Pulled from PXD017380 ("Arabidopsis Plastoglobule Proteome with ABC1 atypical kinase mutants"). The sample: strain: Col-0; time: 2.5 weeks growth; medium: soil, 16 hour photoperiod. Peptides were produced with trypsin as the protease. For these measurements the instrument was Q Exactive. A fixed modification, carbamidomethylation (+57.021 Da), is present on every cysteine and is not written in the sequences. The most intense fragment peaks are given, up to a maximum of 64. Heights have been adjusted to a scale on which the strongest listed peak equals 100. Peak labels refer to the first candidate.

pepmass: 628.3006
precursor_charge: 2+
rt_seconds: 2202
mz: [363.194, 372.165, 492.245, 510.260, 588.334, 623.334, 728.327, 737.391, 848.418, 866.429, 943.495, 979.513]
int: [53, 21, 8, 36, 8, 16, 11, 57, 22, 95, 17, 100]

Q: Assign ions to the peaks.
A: y3 +SEK = 363.194 | y4 +F = 510.260 | y5 +L = 623.334 | y6 +N = 737.391 | y7 +E = 866.429 | y8 +L = 979.513 | y4-H2O = 492.245 | y7-H2O = 848.418 | b3-H2O = 372.165 | b6-H2O = 728.327

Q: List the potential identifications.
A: {"EM(ox)LENLFSEK": "confident"}

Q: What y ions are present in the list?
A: y3, y4, y5, y6, y7 and y8.